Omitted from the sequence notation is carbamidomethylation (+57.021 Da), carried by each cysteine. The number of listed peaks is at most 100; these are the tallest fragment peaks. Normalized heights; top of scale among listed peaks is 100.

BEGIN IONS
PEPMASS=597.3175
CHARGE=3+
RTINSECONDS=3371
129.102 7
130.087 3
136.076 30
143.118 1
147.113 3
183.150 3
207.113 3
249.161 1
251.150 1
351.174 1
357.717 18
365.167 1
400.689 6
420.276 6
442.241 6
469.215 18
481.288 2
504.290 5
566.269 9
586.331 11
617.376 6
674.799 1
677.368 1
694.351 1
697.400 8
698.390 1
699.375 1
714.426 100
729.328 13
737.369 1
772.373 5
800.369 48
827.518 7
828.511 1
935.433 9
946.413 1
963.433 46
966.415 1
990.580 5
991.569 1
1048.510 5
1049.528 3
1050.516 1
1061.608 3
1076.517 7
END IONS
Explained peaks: 147.113 (y1+) | 504.290 (y4+) | 617.376 (y5+) | 714.426 (y6+) | 357.717 (y6++) | 827.518 (y7+) | 990.580 (y8+) | 1061.608 (y9+) | 469.215 (b4+) | 566.269 (b5+) | 729.328 (b6+) | 365.167 (b6++) | 800.369 (b7+) | 400.689 (b7++) | 963.433 (b8+) | 1076.517 (b9+) | 129.102 (y1-H2O+) | 130.087 (y1-NH3+) | 697.400 (y6-NH3+) | 946.413 (b8-NH3+) | 772.373 (a7+) | 935.433 (a8+) | 481.288 (int PLNR) | 136.076 (imm Y)
Top hit: (+43.01)-GRPDPYAYIPLNRSK, almost certain
Modified residues: carbamylation on the N-terminus; Calculated monoisotopic mass: 1788.9271 Da; Mass error: +2.0 ppm

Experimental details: Sampled organism(s): Homo sapiens. Peptides were generated by digestion with trypsin. Note that fragmentation was by HCD.